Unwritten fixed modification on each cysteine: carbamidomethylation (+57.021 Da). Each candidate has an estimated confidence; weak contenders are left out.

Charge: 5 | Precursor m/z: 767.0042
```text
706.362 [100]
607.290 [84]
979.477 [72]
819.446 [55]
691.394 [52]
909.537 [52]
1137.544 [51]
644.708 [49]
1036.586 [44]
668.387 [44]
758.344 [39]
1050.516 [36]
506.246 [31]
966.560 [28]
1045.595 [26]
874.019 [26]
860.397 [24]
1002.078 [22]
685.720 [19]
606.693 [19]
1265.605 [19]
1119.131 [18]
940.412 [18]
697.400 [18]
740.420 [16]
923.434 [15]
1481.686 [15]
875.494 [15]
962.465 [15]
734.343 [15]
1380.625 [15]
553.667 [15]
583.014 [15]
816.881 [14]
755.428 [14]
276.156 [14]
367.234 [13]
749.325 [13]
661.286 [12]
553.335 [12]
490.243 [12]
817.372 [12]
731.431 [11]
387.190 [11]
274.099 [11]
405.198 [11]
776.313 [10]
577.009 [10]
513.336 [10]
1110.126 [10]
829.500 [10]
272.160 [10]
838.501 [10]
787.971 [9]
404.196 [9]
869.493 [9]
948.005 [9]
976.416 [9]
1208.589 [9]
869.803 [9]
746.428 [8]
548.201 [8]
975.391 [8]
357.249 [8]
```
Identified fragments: {"272.160": "b3", "276.156": "y2", "367.234": "b4-H2O", "387.190": "y3-H2O", "405.198": "y3", "490.243": "y8++", "506.246": "y4", "513.336": "b5", "583.014": "b17+++", "606.693": "b18+++", "607.290": "y5", "644.708": "b19+++", "668.387": "b20+++", "697.400": "b21+++", "706.362": "y6", "731.431": "b14++", "787.971": "b15++", "819.446": "y7", "829.500": "b16-H2O++", "838.501": "b16++", "874.019": "b17++", "909.537": "b18++", "966.560": "b19++", "979.477": "y8", "1002.078": "b20++", "1036.586": "b21-H2O++", "1045.595": "b21++", "1050.516": "y9", "1110.126": "b22-H2O++", "1119.131": "b22++", "1137.544": "y10", "1208.589": "y11", "1265.605": "y12", "1380.625": "y13", "1481.686": "y14"}
Sequences that fit:
#1 LASLKPAFIKPHGTITAANASFLTDGASACIVTTEEK [99%]
Molecular formula: C170H276N44O54S
Calculated monoisotopic mass: 3829.9924 Da
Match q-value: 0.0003
Taxon: Psylliodes chrysocephalus
Precursor neutral mass: 3829.985 Da
Residues whose order the peaks leave open: L1-S3, L4-K5, P6-T14, E36-K37

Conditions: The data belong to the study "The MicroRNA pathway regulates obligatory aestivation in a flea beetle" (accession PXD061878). Sampled organism(s): Psylliodes chrysocephalus. Sample details: material: whole body, adult females (pool of 4). Protease: trypsin. Fragment spectra were generated by HCD and measured on Q Exactive.